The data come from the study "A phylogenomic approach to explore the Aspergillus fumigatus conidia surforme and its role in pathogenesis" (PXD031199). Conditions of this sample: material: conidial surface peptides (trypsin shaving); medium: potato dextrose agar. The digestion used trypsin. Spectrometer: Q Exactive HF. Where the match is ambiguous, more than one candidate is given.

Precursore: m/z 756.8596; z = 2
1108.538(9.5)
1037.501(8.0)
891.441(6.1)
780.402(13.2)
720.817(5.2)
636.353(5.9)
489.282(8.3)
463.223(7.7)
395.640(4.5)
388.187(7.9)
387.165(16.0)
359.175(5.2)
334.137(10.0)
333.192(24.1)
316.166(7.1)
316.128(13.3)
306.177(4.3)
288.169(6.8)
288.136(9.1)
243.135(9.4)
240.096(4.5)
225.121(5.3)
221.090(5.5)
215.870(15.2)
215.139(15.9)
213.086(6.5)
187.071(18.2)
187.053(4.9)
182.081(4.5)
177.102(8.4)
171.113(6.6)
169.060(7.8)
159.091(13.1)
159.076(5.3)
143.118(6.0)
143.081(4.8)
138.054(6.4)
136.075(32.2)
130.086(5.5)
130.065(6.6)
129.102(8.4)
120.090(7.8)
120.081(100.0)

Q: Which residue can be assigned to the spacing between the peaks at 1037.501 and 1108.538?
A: Subtraction gives 71.037, which matches the residue mass of alanine (A) (71.037).

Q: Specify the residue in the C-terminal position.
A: Lysine, K.

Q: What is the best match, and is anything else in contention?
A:
- EGFAAEQGSFGVWK (0.99)

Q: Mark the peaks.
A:
* 120.081 = Imm-F
* 129.102 = y_1-H2O+
* 130.086 = y_1-NH3+
* 143.081 = int(AA)
* 159.076 = a_2+
* 159.091 = Imm-W
* 169.060 = b_2-H2O+
* 187.071 = b_2+
* 316.128 = b_3-H2O+
* 316.166 = y_2-NH3+
* 333.192 = y_2+
* 334.137 = b_3+
* 387.165 = b_4-H2O+
* 489.282 = y_4+
* 636.353 = y_5+
* 780.402 = y_7+
* 891.441 = y_8-NH3+
* 1037.501 = y_9+
* 1108.538 = y_10+

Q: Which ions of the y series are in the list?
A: y2, y4, y5, y7, y9 and y10.

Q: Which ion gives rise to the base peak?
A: It is Imm-F at m/z 120.081: the immonium ion of phenylalanine.

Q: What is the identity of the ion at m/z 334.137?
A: m/z 334.137 is identified as b_3+, representing the first 3 residues (EGF), charge 1+.

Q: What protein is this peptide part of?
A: SMP-30/Gluconolactonase/LRE-like region domain-containing protein (AFUA_8G01980, Q4WBE2, Aspergillus fumigatus), residues 186 to 199.